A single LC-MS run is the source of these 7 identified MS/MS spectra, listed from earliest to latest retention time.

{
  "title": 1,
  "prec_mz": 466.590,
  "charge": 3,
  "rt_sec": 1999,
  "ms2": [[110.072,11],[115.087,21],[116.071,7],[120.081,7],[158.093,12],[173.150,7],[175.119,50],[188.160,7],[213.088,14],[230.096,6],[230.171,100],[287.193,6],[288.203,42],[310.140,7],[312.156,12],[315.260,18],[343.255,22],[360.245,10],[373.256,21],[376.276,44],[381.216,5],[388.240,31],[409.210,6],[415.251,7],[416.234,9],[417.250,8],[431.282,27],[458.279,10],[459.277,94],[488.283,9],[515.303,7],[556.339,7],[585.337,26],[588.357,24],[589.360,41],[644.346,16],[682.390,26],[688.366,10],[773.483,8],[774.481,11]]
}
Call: [TMT6plex]-GTAPC[Carbamidomethyl]PPDVVR
Conf.: 90%
Other possibilities: none
Intensity explained: 54%
Protein: Nascent polypeptide-associated complex subunit alpha, muscle-specific form (Naca, P70670)
Residues: 194-204
Neutral mass: 1396.748 Da
Labelled peaks: 158.093 = y1-NH3+; 175.119 = y1+; 230.171 = cleaved tag; 287.193 = b1+; 310.140 = internal PPD; 312.156 = internal PDV; 360.245 = a2+; 373.256 = y3+; 388.240 = b2+; 409.210 = internal PPDV; 431.282 = a3+; 459.277 = b3+; 488.283 = y4+; 585.337 = y5+; 682.390 = y6+

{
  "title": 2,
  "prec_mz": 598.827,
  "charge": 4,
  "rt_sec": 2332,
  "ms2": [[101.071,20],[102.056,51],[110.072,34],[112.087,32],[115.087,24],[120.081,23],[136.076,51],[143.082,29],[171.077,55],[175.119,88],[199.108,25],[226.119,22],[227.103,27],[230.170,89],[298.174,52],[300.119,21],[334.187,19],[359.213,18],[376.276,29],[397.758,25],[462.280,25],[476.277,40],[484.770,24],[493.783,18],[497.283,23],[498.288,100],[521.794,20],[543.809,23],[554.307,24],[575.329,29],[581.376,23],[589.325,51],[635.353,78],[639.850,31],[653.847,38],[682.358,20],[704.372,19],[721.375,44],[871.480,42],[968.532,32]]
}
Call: [TMT6plex]-ERPPIEPEETPPRPSLYR
Conf.: 90%
Other possibilities: none
Intensity explained: 64%
Protein: Acylglycerol kinase, mitochondrial (Agk, Q9ESW4)
Residues: 259-276
Neutral mass: 2391.279 Da
Labelled peaks: 102.056 = E immonium; 112.087 = R-NH3 immonium; 136.076 = Y immonium; 175.119 = y1+; 199.108 = internal TP; 227.103 = internal EP; 230.170 = cleaved tag; 298.174 = b3-NH3++; 359.213 = b1+; 476.277 = b6++; 484.770 = y8-NH3++; 498.288 = b2-NH3+; 543.809 = y9++; 589.325 = b8++; 635.353 = y5+; 653.847 = b9++; 704.372 = b10++; 721.375 = y12++; 871.480 = y7-NH3+; 968.532 = y8-NH3+

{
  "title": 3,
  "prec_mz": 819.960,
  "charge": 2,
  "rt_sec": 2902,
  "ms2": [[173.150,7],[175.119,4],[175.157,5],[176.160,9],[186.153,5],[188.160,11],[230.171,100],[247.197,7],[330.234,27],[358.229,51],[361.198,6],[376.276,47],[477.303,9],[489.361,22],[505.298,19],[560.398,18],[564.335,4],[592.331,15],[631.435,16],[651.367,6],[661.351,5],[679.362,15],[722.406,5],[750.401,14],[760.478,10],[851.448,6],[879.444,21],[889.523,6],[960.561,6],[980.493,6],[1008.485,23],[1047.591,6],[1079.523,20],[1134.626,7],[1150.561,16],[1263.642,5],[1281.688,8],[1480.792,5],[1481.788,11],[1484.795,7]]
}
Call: [TMT6plex]-QFSSAEEAALK[TMT6plex]
Conf.: 99%
Other possibilities: none
Intensity explained: 87%
Protein: Methylcrotonoyl-CoA carboxylase beta chain, mitochondrial (Mccc2, Q3ULD5)
Residues: 496-506
Neutral mass: 1637.905 Da
Labelled peaks: 230.171 = cleaved tag; 330.234 = a1+; 358.229 = b1+; 376.276 = y1+; 477.303 = a2+; 489.361 = y2+; 505.298 = b2+; 560.398 = y3+; 564.335 = a3+; 592.331 = b3+; 631.435 = y4+; 651.367 = a4+; 661.351 = b4-H2O+; 679.362 = b4+; 722.406 = a5+; 750.401 = b5+; 760.478 = y5+; 851.448 = a6+; 879.444 = b6+; 889.523 = y6+; 960.561 = y7+; 980.493 = a7+; 1008.485 = b7+; 1047.591 = y8+; 1079.523 = b8+; 1134.626 = y9+; 1150.561 = b9+; 1263.642 = b10+; 1281.688 = y10+

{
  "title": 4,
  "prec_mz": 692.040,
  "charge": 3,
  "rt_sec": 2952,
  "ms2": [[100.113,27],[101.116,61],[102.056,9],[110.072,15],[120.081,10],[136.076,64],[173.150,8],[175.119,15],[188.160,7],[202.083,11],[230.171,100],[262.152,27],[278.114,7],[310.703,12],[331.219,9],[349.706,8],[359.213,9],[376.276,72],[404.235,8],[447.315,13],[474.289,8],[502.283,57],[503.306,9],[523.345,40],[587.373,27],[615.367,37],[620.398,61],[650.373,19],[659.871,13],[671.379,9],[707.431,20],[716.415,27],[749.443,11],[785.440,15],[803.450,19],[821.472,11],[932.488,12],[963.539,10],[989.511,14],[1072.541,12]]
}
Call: [TMT6plex]-TGNITSEGTYNSPFK[TMT6plex]
Conf.: 90%
Other possibilities: none
Intensity explained: 71%
Protein: Peroxisomal acyl-coenzyme A oxidase 3 (Acox3, Q9EPL9)
Residues: 277-291
Neutral mass: 2073.098 Da
Labelled peaks: 102.056 = E immonium; 120.081 = F immonium; 136.076 = Y immonium; 202.083 = internal NS; 230.171 = cleaved tag; 278.114 = internal YN; 310.703 = y3++; 331.219 = b1+; 376.276 = y1+; 474.289 = a3+; 502.283 = b3+; 523.345 = y2+; 587.373 = a4+; 615.367 = b4+; 620.398 = y3+; 707.431 = y4+; 716.415 = b5+; 785.440 = b6-H2O+; 803.450 = b6+; 821.472 = y5+; 932.488 = b7+; 989.511 = b8+; 1072.541 = b9-H2O+

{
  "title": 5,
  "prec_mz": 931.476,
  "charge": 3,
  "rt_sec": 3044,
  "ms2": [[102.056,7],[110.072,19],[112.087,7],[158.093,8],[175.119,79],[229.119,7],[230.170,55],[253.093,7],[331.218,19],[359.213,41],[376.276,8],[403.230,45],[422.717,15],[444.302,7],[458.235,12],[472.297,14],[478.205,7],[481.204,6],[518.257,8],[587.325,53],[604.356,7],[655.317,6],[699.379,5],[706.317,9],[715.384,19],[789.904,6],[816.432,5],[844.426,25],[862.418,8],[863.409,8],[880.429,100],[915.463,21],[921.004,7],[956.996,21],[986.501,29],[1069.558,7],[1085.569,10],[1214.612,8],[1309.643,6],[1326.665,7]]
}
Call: [TMT6plex]-EIDQEAAVEVSQLRDPQHDLDR
Conf.: 99%
Other possibilities: none
Intensity explained: 92%
Protein: Cytochrome b-c1 complex subunit Rieske, mitochondrial (Uqcrfs1, Q9CR68)
Residues: 183-204
Neutral mass: 2791.406 Da
Labelled peaks: 102.056 = E immonium; 110.072 = H immonium; 112.087 = R-NH3 immonium; 158.093 = y1-NH3+; 175.119 = y1+; 229.119 = internal ID; 230.170 = cleaved tag; 253.093 = internal HD; 331.218 = a1+; 359.213 = b1+; 403.230 = y3+; 444.302 = a2+; 472.297 = b2+; 478.205 = internal DPQH; 481.204 = internal HDLD; 518.257 = y4+; 587.325 = b3+; 655.317 = y5+; 706.317 = internal PQHDLD; 715.384 = b4+; 789.904 = y13++; 816.432 = a5+; 844.426 = b5+; 862.418 = y7-H2O+; 863.409 = y7-NH3+; 880.429 = y7+; 915.463 = b6+; 956.996 = b15++; 986.501 = b7+; 1069.558 = b17++; 1085.569 = b8+; 1214.612 = b9+; 1309.643 = b21++

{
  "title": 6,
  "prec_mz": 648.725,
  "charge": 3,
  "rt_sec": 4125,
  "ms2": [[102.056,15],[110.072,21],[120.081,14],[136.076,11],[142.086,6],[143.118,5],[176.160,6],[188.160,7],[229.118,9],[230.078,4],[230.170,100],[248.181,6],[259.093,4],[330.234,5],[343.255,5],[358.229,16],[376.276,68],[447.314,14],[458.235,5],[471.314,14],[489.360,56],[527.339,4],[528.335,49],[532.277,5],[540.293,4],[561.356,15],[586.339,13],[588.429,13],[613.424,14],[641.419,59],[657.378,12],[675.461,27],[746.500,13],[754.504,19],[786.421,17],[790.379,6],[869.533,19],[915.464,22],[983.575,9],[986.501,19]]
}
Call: [TMT6plex]-QLGIIDNNTASVLK[TMT6plex]
Conf.: 99%
Other possibilities: none
Intensity explained: 68%
Protein: Dystonin (Dst, Q91ZU6)
Residues: 1913-1926
Neutral mass: 1943.153 Da
Labelled peaks: 229.118 = internal ID; 230.078 = internal DN; 230.170 = cleaved tag; 330.234 = a1+; 358.229 = b1+; 376.276 = y1+; 471.314 = b2+; 489.360 = y2+; 528.335 = b3+; 588.429 = y3+; 613.424 = a4+; 641.419 = b4+; 675.461 = y4+; 746.500 = y5+; 754.504 = b5+; 869.533 = b6+; 983.575 = b7+
Probable second peptide in the scan: [TMT6plex]-LQDAEEAVEAVNAK[TMT6plex] (3+, m/z 649.03): 447.314 = y2+; 561.356 = y3+; 586.339 = b3+; 657.378 = b4+; 786.421 = b5+; 915.464 = b6+; 986.501 = b7+

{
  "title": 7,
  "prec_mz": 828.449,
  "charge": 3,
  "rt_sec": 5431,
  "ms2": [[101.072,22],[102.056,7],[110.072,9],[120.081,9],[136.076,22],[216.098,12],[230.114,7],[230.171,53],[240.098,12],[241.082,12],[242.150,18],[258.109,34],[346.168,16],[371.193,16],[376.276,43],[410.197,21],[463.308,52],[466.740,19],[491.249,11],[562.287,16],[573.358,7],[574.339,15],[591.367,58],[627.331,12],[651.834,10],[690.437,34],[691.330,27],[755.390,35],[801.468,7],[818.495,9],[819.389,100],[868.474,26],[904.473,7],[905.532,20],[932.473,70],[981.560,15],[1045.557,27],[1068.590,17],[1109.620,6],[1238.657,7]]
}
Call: [TMT6plex]-NM[Oxidation]AEQIIQEIYSQVQSK[TMT6plex]
Conf.: 99%
Other possibilities: none
Intensity explained: 90%
Protein: Transketolase (Tkt, P40142)
Residues: 265-281
Neutral mass: 2482.325 Da
Labelled peaks: 101.072 = Q immonium; 102.056 = E immonium; 136.076 = Y immonium; 216.098 = internal SQ; 230.114 = internal EQ-CO; 230.171 = cleaved tag; 240.098 = internal EQ-H2O; 242.150 = internal QI; 258.109 = internal EQ; 371.193 = internal EQI; 376.276 = y1+; 463.308 = y2+; 491.249 = b2+; 562.287 = b3+; 573.358 = y3-H2O+; 574.339 = y3-NH3+; 591.367 = y3+; 627.331 = b4-CH4SO+; 690.437 = y4+; 691.330 = b4+; 755.390 = b5-CH4SO+; 801.468 = y5-NH3+; 818.495 = y5+; 819.389 = b5+; 868.474 = b6-CH4SO+; 904.473 = a6+; 905.532 = y6+; 932.473 = b6+; 981.560 = b7-CH4SO+; 1045.557 = b7+; 1068.590 = y7+; 1109.620 = b8-CH4SO+; 1238.657 = b9-CH4SO+

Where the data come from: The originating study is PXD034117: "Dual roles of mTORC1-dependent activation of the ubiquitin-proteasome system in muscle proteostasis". Sample: Mus musculus. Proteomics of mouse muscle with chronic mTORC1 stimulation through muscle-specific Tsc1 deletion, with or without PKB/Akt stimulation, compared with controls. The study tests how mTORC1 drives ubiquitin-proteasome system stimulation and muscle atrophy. Conditions of this sample: material: skeletal muscle. The protease used was trypsin. MS/MS acquired on Q Exactive HF.